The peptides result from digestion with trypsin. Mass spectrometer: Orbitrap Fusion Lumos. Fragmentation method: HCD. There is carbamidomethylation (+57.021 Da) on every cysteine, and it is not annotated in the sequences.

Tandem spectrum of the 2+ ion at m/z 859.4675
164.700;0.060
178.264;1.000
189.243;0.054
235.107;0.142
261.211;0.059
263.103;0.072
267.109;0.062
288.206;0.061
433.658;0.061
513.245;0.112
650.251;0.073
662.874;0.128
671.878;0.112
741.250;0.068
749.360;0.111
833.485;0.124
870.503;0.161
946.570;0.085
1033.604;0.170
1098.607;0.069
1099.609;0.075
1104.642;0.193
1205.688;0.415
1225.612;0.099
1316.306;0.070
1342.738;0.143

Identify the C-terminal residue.
Arginine, R.

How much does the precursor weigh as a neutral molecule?
Neutral mass = 2 × (m/z − 1.00728) = 1716.920 Da.

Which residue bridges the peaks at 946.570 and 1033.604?
A residue mass of 87.032, that of serine (S), matches the observed gap of 87.034.

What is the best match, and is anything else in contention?
* DFIHTASISFLTPLR - very strong

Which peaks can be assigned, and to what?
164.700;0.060 [n/a]
178.264;1.000 [n/a]
189.243;0.054 [n/a]
235.107;0.142 [a(2)]
261.211;0.059 [n/a]
263.103;0.072 [b(2)]
267.109;0.062 [n/a]
288.206;0.061 [y(2)]
433.658;0.061 [n/a]
513.245;0.112 [b(4)]
650.251;0.073 [n/a]
662.874;0.128 [y(12)-H2O 2+]
671.878;0.112 [y(12) 2+]
741.250;0.068 [n/a]
749.360;0.111 [n/a]
833.485;0.124 [y(7)]
870.503;0.161 [n/a]
946.570;0.085 [y(8)]
1033.604;0.170 [y(9)]
1098.607;0.069 [n/a]
1099.609;0.075 [n/a]
1104.642;0.193 [y(10)]
1205.688;0.415 [y(11)]
1225.612;0.099 [n/a]
1316.306;0.070 [n/a]
1342.738;0.143 [y(12)]

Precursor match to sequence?
The calculated m/z comes out at 859.4672, for an error of +0.3 ppm.

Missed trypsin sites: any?
No missed sites.